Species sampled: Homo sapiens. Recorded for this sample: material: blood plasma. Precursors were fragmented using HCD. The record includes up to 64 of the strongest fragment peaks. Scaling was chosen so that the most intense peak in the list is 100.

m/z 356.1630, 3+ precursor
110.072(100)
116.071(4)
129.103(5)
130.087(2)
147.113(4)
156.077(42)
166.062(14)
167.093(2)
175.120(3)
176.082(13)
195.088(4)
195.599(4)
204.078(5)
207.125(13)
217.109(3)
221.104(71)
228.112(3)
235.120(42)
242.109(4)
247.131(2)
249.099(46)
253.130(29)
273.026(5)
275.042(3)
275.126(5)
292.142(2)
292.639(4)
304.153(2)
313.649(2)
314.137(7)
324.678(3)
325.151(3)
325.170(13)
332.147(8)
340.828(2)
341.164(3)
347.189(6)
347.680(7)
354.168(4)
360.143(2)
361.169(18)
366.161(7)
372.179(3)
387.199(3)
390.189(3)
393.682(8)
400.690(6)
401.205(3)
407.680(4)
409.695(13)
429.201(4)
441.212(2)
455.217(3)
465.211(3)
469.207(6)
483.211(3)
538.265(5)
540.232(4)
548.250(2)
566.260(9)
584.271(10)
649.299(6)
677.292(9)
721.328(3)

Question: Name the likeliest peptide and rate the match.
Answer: [Gln->pyro-Glu]-QHPHGHHPH
Match probability: 99%

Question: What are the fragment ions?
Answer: 110.072 -> imm. H, 156.077 -> y1, 167.093 -> internal HG-CO, 195.088 -> internal HG, 195.599 -> y3²⁺, 221.104 -> a2, 235.120 -> y2-H2O, 242.109 -> b4²⁺, 247.131 -> internal HH-CO, 249.099 -> b2, 253.130 -> y2, 275.126 -> internal HH, 292.142 -> internal PHG, 292.639 -> y5²⁺, 332.147 -> internal HGH, 361.169 -> y6²⁺, 372.179 -> y3-H2O, 390.189 -> y3, 407.680 -> b7²⁺, 409.695 -> y7²⁺, 429.201 -> internal HPHG, 455.217 -> a4, 469.207 -> internal HGHH, 483.211 -> b4, 540.232 -> b5, 566.260 -> internal PHGHH, 584.271 -> y5, 649.299 -> a6, 677.292 -> b6, 721.328 -> y6

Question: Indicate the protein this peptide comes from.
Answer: Histidine-rich glycoprotein (HRG, P04196), residues 359 to 367.

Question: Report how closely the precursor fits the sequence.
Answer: Error in ppm: +2.8 (calculated m/z 356.1620).